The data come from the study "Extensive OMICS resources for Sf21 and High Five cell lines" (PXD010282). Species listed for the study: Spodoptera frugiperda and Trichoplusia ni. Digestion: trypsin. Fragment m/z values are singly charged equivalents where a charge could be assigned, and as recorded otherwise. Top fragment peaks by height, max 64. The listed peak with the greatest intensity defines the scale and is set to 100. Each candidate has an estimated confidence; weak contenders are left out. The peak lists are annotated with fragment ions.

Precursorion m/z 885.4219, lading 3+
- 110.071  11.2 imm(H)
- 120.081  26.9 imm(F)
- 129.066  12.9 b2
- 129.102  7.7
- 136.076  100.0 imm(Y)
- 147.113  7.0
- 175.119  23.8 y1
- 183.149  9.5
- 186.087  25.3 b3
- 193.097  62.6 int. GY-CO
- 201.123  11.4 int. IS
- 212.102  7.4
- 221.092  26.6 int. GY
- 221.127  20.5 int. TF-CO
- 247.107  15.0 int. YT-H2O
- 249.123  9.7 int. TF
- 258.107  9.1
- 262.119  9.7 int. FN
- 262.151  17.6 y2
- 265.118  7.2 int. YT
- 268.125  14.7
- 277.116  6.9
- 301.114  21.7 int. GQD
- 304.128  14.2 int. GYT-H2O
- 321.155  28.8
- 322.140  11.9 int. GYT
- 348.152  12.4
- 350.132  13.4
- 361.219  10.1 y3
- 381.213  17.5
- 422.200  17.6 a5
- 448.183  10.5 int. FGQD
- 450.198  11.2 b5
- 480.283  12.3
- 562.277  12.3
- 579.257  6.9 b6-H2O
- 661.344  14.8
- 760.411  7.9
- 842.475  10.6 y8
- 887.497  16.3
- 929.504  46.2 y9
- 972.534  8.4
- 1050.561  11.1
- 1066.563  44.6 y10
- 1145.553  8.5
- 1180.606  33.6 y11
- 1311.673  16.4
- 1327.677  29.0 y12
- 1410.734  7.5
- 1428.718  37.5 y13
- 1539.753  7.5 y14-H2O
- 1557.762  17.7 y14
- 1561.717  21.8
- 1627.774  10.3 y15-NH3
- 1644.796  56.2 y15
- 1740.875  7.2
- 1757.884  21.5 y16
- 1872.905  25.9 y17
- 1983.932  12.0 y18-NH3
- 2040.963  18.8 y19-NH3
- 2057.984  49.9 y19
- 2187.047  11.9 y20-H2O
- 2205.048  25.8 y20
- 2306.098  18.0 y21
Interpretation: GAGYTFGQDISETFNHSN[Ammonia-loss]GLTLVSR 70%; alternatively none of these 30%
Observed mass: 2653.244 Da